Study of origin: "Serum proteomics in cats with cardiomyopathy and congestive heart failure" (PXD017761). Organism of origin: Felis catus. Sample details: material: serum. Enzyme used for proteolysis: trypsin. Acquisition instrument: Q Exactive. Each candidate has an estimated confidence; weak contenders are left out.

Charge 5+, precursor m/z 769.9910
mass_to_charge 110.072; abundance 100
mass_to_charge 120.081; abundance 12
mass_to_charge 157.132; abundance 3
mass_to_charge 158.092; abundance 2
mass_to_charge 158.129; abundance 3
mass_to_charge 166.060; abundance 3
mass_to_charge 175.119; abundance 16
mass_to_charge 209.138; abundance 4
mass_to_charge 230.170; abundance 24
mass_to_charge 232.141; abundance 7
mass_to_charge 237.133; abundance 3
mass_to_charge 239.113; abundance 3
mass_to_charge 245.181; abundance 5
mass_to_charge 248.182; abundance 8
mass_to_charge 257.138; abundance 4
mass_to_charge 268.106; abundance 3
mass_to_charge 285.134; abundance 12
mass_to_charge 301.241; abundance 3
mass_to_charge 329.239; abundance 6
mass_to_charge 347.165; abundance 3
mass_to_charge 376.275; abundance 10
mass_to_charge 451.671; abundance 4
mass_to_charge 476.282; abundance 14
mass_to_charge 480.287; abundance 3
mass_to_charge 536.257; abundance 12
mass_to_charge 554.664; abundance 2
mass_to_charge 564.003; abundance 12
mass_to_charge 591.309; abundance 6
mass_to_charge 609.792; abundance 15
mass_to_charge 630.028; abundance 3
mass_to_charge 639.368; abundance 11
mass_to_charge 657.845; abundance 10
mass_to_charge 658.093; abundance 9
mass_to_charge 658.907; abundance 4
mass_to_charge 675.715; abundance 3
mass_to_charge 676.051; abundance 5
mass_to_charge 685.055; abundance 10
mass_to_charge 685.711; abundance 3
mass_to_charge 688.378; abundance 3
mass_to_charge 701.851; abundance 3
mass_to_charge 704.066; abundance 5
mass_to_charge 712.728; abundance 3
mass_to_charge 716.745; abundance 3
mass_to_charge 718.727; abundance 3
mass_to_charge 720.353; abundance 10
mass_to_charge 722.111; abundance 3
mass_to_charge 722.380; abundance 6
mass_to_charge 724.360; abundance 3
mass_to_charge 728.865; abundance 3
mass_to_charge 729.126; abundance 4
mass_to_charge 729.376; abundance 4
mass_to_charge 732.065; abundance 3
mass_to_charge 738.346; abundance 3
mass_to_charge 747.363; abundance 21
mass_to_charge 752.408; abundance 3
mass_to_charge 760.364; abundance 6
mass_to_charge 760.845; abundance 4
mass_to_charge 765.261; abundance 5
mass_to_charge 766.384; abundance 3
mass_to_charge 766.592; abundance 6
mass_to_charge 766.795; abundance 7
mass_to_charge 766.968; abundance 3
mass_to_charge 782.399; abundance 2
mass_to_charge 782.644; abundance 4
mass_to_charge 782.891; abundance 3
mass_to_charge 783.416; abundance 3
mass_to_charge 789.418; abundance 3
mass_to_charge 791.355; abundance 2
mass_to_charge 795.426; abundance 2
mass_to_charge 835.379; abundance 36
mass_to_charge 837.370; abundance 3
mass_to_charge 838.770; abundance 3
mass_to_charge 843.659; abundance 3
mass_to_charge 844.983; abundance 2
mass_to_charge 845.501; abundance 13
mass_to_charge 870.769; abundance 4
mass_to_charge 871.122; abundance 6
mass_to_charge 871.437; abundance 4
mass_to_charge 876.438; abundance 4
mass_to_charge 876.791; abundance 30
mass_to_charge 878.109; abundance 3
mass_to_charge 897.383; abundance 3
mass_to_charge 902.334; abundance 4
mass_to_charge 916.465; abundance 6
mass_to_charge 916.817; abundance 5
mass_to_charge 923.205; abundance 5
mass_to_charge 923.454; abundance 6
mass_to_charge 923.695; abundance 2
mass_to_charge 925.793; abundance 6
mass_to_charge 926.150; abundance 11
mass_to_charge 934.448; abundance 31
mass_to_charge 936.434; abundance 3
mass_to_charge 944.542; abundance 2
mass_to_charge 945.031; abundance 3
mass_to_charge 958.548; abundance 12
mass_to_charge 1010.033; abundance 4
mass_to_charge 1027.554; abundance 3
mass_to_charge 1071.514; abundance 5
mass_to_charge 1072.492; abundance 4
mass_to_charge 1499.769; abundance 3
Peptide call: (tmt)-GK(tmt)WEK(tmt)PFEPEHTTEEDFHVDEDTTVR - 0.99
Modifications: a TMT 6/10/11-plex tag on the N-terminus, a TMT 6/10/11-plex tag on K2 and a TMT 6/10/11-plex tag on K5 | Calculated mass: 3844.9153 Da | Explained intensity: 58% | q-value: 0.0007 | Organism: Felis catus | Neutral mass: 3844.919 Da
Interpreted peaks: [(110.072, "imm H"), (120.081, "imm F"), (158.092, "y1-NH3"), (175.119, "y1"), (209.138, "int(HV-CO)"), (230.170, "intact tag"), (237.133, "int(HV)"), (239.113, "int(HT)"), (257.138, "int(FH-CO)"), (285.134, "int(FH)"), (476.282, "y4"), (480.287, "b4++"), (536.257, "y9++"), (564.003, "b8+++"), (591.309, "y5"), (609.792, "y10++"), (639.368, "b10+++"), (685.055, "b11+++"), (720.353, "y6"), (766.384, "prec-H2O^5"), (766.592, "prec-NH3^5"), (766.795, "prec-NH3^5 iso1"), (795.426, "b14+++"), (835.379, "y7"), (845.501, "b8++"), (876.791, "b16+++"), (934.448, "y8"), (958.548, "b10++"), (1071.514, "y9")]